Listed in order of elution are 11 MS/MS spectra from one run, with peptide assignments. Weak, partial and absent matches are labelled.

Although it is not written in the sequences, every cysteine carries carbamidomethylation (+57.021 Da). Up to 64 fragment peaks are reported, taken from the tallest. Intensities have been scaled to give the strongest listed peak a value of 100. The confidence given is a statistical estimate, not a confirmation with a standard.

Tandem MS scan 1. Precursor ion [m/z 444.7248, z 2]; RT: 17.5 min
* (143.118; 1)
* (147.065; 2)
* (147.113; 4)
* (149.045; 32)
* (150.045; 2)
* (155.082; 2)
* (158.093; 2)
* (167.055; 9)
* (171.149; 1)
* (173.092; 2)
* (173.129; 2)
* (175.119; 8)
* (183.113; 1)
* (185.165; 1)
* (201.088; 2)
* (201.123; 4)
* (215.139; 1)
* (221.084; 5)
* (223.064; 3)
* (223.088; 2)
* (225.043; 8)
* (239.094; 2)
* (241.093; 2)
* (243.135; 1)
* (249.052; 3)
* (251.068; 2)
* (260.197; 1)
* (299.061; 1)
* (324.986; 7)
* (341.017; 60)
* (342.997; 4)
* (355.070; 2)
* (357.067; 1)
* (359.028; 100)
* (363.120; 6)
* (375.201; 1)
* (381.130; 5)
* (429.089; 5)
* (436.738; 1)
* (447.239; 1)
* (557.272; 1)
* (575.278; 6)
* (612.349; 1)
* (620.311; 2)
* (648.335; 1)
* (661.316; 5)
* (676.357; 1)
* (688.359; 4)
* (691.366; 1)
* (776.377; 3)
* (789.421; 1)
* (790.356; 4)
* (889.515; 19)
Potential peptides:
- EALEAAER - 90%
Theoretical neutral mass: 887.4349 Da | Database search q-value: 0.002 | From protein: Homer protein homolog 3 (HOMER3, Q9NSC5)
Labelled peaks: 175.12 = y1 | 375.20 = y3 | 575.28 = y5 | 688.36 = y6 | 201.09 = b2 | 158.09 = y1-NH3 | 557.27 = y5-H2O | 173.09 = a2

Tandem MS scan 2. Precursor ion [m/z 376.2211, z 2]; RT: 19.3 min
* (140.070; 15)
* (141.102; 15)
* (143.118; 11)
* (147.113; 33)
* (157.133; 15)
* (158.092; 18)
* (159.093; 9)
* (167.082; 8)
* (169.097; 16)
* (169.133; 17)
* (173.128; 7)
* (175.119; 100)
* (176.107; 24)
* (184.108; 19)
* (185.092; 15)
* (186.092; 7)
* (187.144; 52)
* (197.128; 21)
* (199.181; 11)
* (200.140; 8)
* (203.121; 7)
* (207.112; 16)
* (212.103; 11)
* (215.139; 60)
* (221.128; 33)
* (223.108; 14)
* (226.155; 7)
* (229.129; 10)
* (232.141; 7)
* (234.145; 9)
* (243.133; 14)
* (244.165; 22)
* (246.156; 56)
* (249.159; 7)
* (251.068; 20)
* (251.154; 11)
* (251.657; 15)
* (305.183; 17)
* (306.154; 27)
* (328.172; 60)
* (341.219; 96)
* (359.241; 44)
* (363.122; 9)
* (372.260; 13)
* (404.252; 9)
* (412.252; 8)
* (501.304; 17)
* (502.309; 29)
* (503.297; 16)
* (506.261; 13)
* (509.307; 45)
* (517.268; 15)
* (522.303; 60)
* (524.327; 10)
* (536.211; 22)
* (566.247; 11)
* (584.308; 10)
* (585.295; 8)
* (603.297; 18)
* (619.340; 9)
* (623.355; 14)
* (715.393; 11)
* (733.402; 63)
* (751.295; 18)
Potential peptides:
- LEPAPPK - 98%
Theoretical neutral mass: 750.4276 Da | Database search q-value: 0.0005 | From protein: Receptor-type tyrosine-protein phosphatase O (PTPRO, Q16827)
Labelled peaks: 147.11 = y1 | 244.17 = y2 | 341.22 = y3 | 412.25 = y4 | 509.31 = y5 | 243.13 = b2 | 226.16 = y2-H2O | 215.14 = a2

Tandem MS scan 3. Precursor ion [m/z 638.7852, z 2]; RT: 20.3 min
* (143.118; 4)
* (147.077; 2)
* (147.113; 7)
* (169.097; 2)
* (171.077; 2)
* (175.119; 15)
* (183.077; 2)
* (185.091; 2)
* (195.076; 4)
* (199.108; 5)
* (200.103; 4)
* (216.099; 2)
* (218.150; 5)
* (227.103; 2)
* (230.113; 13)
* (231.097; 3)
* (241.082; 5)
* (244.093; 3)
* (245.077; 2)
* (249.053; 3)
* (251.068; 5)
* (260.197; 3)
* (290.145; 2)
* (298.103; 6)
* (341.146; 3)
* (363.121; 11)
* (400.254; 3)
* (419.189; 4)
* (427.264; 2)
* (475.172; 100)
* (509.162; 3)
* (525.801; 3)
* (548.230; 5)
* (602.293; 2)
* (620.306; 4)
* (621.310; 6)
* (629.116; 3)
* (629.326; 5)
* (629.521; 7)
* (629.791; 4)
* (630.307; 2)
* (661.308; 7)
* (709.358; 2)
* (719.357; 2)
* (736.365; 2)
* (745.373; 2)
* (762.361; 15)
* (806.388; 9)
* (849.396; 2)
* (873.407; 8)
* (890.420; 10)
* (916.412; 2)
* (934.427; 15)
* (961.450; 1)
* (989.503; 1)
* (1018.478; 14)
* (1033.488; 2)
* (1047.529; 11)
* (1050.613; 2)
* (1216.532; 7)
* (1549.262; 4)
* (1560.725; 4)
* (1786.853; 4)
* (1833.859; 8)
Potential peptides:
- EEGAQTLEEDR - 99%
Theoretical neutral mass: 1275.5579 Da | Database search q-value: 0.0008 | From protein: E3 ubiquitin-protein ligase TRIM56 (TRIM56, Q9BRZ2)
Labelled peaks: 175.12 = y1 | 290.15 = y2 | 419.19 = y3 | 548.23 = y4 | 661.31 = y5 | 762.36 = y6 | 890.42 = y7 | 961.45 = y8 | 1018.48 = y9 | 241.08 = b2-H2O | 298.10 = b3-H2O | 231.10 = a2

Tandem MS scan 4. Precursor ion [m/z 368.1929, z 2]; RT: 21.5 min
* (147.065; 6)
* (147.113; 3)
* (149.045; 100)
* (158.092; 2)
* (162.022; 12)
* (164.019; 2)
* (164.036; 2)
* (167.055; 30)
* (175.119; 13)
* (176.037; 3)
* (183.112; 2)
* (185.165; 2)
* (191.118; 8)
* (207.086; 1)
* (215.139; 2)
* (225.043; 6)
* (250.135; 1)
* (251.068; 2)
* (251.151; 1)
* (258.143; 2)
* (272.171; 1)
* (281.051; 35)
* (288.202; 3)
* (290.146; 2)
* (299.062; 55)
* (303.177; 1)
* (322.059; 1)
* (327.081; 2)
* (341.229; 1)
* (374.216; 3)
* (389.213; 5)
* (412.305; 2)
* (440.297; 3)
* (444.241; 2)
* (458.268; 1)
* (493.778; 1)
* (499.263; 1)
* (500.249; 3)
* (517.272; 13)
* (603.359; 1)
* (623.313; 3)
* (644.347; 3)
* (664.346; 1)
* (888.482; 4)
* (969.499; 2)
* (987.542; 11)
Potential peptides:
- AFAVDGR - 85%
Theoretical neutral mass: 734.3711 Da | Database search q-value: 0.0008 | From protein: Uncharacterized protein C8orf58 (C8orf58, Q8NAV2)
Labelled peaks: 175.12 = y1 | 517.27 = y5 | 664.35 = y6 | 290.15 = b3 | 389.21 = b4 | 158.09 = y1-NH3 | 499.26 = y5-H2O | 500.25 = y5-NH3 | 250.14 = y5-H2O^2 | 191.12 = a2
Probable co-eluting peptide: RLAVYQAGAR [z=3] - 303.18 = y3 | 341.23 = b3 | 374.22 = y4 | 440.30 = b4 | 603.36 = b5

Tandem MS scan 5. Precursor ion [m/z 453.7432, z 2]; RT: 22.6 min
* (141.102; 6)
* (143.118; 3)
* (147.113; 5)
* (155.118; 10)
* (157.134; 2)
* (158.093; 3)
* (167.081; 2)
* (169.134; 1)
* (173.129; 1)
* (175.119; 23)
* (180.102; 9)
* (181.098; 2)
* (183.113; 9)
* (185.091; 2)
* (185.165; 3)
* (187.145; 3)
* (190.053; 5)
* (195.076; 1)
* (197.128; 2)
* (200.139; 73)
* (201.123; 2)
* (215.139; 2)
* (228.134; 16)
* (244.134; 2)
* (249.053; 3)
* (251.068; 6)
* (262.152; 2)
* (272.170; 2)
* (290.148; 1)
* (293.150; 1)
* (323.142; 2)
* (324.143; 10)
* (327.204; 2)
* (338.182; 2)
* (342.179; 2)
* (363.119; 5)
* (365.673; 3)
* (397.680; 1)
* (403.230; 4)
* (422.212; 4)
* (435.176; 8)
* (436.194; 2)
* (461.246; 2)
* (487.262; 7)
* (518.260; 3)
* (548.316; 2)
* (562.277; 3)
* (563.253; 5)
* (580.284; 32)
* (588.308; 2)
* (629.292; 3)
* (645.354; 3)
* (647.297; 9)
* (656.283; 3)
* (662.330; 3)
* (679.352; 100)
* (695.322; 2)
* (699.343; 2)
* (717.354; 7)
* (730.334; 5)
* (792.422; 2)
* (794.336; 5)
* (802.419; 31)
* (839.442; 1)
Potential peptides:
- NIVQNYR - 95%
Theoretical neutral mass: 905.4719 Da | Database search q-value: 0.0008 | From protein: Sideroflexin-3 (SFXN3, Q9BWM7)
Labelled peaks: 175.12 = y1 | 338.18 = y2 | 580.28 = y4 | 679.35 = y5 | 228.13 = b2 | 327.20 = b3 | 158.09 = y1-NH3 | 563.25 = y4-NH3 | 662.33 = y5-NH3 | 200.14 = a2 | 342.18 = internal-VQN
Probable co-eluting peptide: LM[Oxidation]EDLDR [z=2] - 290.15 = y2 | 403.23 = y3 | 518.26 = y4 | 647.30 = y5 | 794.34 = y6

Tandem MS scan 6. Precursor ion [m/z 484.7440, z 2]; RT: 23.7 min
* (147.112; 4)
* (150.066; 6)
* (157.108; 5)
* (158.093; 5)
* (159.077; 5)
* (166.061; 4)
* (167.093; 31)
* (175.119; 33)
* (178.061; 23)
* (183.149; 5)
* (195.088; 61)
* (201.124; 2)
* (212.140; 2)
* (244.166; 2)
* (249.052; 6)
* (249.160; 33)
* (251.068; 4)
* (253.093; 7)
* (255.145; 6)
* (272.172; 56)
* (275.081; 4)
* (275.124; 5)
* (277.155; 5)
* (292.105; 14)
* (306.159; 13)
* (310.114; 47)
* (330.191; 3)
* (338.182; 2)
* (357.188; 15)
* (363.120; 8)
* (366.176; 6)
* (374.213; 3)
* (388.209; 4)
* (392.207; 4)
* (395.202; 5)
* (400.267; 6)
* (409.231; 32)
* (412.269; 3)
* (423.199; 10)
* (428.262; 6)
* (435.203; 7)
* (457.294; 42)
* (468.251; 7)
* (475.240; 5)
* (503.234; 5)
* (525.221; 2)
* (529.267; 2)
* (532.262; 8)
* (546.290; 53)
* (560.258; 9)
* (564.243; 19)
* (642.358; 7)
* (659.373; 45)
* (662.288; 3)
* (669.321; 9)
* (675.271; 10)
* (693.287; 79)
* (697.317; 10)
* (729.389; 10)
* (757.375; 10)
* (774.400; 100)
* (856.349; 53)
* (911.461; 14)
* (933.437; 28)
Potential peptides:
- LHHGHDPR - 45%
- LHHGDHPR - 40%
Two adjacent residues could be the other way round.
Labelled peaks (first sequence): 175.12 = y1 | 272.17 = y2 | 388.21 = b3 | 697.32 = b6 | 157.11 = y1-H2O | 158.09 = y1-NH3 | 255.15 = y2-NH3 | 564.24 = y5-NH3 | 669.32 = a6

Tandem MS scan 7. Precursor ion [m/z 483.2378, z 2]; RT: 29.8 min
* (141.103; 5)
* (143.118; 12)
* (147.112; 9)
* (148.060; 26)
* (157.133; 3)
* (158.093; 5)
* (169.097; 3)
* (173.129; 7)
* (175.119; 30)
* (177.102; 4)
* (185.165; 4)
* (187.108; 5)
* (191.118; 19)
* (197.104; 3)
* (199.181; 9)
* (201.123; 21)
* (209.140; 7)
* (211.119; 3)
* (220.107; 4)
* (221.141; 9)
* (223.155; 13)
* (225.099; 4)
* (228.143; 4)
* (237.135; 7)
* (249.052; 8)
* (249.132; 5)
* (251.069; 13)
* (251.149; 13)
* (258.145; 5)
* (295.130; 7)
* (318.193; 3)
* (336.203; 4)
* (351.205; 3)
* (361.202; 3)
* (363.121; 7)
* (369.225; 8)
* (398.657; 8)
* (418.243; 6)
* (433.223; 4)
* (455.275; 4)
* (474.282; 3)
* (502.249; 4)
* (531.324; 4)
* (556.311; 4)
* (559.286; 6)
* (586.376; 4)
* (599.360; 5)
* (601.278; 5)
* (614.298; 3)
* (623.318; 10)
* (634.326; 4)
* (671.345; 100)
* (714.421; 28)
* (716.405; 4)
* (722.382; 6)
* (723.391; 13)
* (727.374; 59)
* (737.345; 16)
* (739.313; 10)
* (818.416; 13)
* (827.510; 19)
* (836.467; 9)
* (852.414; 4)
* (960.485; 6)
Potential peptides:
- ARINTDFE - 98%
Theoretical neutral mass: 964.4614 Da | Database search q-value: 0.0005 | From protein: Secreted phosphoprotein 24 (SPP2, Q13103)
Labelled peaks: 148.06 = y1 | 295.13 = y2 | 228.14 = b2 | 455.28 = b4 | 556.31 = b5 | 671.35 = b6 | 818.42 = b7 | 211.12 = b2-NH3

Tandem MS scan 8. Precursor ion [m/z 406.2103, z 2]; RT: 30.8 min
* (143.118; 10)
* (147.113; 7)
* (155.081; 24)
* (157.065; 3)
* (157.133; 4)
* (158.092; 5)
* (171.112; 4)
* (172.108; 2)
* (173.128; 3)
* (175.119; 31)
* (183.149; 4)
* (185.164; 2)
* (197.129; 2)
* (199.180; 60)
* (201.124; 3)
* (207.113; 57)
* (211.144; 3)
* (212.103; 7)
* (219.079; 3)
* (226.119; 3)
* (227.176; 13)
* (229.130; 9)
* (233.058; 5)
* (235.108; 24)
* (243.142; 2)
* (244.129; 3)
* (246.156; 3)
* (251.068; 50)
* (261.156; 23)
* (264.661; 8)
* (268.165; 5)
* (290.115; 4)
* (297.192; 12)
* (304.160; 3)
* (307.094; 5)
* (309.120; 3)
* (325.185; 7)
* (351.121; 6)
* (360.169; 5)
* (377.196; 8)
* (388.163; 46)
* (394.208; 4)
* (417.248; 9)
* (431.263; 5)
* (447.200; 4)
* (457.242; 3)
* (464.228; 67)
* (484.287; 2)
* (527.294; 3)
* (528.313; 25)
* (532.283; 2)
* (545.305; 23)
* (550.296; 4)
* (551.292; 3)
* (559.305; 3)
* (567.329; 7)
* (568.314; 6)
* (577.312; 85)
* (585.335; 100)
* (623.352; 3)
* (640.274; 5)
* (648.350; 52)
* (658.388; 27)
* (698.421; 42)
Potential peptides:
- YAISMAR - 99%
Theoretical neutral mass: 810.4058 Da | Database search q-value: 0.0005 | From protein: Plastin-2 (LCP1, P13796)
Labelled peaks: 175.12 = y1 | 246.16 = y2 | 377.20 = y3 | 464.23 = y4 | 577.31 = y5 | 648.35 = y6 | 235.11 = b2 | 158.09 = y1-NH3 | 229.13 = y2-NH3 | 360.17 = y3-NH3 | 447.20 = y4-NH3 | 559.31 = y5-H2O | 207.11 = a2 | 290.12 = internal-SMA
Probable co-eluting peptide: ILGPGLNK [z=2] - 147.11 = y1 | 227.18 = b2 | 261.16 = y2 | 431.26 = y4 | 528.31 = y5 | 585.34 = y6 | 698.42 = y7

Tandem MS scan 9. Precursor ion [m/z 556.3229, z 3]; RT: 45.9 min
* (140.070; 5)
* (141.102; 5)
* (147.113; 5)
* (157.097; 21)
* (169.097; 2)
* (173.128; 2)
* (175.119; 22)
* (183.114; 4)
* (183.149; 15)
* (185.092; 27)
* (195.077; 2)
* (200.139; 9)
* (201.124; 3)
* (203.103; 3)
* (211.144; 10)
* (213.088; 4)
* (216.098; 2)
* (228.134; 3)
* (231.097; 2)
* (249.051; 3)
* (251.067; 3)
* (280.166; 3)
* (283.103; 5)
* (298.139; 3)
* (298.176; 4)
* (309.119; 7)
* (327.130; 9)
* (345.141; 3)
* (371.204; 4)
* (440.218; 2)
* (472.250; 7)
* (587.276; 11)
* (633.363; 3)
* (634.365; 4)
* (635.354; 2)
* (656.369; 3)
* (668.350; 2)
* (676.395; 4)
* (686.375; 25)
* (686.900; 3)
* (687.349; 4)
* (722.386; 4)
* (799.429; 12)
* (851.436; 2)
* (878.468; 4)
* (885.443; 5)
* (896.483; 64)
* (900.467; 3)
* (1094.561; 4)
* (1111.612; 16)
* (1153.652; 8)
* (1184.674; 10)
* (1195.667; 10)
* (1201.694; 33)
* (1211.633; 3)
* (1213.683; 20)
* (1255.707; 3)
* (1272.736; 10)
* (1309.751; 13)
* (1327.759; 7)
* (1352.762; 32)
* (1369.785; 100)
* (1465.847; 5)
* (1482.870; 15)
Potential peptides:
- SPLPAPPRPFLYRR - 90%
Theoretical neutral mass: 1665.9467 Da | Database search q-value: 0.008 | From protein: Isoform 2 of Synaptopodin (SYNPO, Q8N3V7-2)
Labelled peaks: 175.12 = y1 | 1201.69 = y9 | 1272.74 = y10 | 1369.79 = y11 | 1482.87 = y12 | 185.09 = b2 | 298.18 = b3 | 1184.67 = y9-NH3 | 1255.71 = y10-NH3 | 1352.76 = y11-NH3 | 1465.85 = y12-NH3 | 280.17 = b3-H2O | 157.10 = a2 | 141.10 = internal-PA-CO | 169.10 = internal-PA | 183.15 = internal-PL-CO | 211.14 = internal-PL
Probable co-eluting peptide: ETNLDSLPLVDTHSK [z=3] - 147.11 = y1 | 231.10 = b2 | 345.14 = b3 | 371.20 = y3 | 472.25 = y4 | 587.28 = y5 | 799.43 = y7 | 896.48 = y8 | 1211.63 = y11

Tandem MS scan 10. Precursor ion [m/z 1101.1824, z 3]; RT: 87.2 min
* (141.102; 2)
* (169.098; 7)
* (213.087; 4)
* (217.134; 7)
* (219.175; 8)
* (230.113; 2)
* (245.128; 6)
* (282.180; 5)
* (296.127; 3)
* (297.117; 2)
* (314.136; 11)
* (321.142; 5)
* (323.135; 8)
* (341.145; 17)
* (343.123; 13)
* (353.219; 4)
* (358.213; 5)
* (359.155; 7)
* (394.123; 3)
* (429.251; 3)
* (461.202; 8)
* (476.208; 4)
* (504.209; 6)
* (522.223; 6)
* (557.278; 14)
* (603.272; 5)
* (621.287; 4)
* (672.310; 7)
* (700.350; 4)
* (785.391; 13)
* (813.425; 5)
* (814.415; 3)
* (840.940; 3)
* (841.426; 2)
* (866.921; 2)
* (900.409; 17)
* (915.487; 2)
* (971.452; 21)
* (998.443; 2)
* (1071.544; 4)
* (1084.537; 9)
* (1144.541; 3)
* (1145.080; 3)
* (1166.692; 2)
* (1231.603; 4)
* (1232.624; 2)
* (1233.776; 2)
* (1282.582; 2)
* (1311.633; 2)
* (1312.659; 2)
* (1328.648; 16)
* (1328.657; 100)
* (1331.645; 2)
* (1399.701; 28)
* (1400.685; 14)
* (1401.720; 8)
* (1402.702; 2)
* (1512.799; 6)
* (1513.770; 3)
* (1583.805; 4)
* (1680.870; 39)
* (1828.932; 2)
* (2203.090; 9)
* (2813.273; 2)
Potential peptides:
- ETQYVDYDFPTDFPAIAPFLADIDTSHGR - 99%
Theoretical neutral mass: 3300.5251 Da | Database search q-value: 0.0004 | From protein: Nidogen-2 (NID2, Q14112)
Labelled peaks: 557.28 = y5 | 672.31 = y6 | 785.39 = y7 | 900.41 = y8 | 971.45 = y9 | 1084.54 = y10 | 1231.60 = y11 | 1328.66 = y12 | 1399.70 = y13 | 700.35 = y13^2 | 1512.80 = y14 | 1583.81 = y15 | 1680.87 = y16 | 840.94 = y16^2 | 359.16 = b3 | 522.22 = b4 | 621.29 = b5 | 1311.63 = y12-NH3 | 213.09 = b2-H2O | 341.15 = b3-H2O | 504.21 = b4-H2O | 603.27 = b5-H2O | 141.10 = internal-PA-CO | 169.10 = internal-PA | 217.13 = internal-FP-CO | 230.11 = internal-TQ | 245.13 = internal-FP | 282.18 = internal-PAI | 314.14 = internal-PTD | 353.22 = internal-PAIA | 358.21 = internal-PFL | 394.12 = internal-DYD | 429.25 = internal-FPAI | 461.20 = internal-DFPT

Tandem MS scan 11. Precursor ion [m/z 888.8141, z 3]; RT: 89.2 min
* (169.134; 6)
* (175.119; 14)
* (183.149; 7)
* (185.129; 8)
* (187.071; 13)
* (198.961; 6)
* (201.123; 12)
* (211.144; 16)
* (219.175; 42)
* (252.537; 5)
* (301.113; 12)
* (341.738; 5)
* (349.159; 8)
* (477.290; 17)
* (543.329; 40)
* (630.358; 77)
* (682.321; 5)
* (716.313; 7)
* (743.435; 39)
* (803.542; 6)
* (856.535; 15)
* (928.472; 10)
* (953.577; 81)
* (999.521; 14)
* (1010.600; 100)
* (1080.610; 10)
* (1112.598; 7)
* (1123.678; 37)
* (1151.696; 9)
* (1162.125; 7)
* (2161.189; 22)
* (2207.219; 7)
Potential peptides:
- EVLGLVDMAALENGELGPLLSPGTLR - 90%
Theoretical neutral mass: 2663.4204 Da | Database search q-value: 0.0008 | From protein: Exocyst complex component 3-like protein 2 (EXOC3L2, Q2M3D2)
Labelled peaks: 175.12 = y1 | 543.33 = y5 | 630.36 = y6 | 743.44 = y7 | 856.54 = y8 | 953.58 = y9 | 477.29 = y9^2 | 1010.60 = y10 | 1123.68 = y11 | 1162.13 = y23^2 | 928.47 = b9 | 999.52 = b10 | 1112.60 = b11 | 201.12 = a2 | 183.15 = internal-PL-CO | 185.13 = internal-AL | 187.07 = internal-GE | 211.14 = internal-PL | 301.11 = internal-ENG

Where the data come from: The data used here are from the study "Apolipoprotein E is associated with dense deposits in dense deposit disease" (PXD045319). Source organism: Homo sapiens. Conditions of this sample: material: laser-microdissected glomeruli (FFPE kidney biopsy); clinical group: C3 glomerulonephritis. enzyme=trypsin.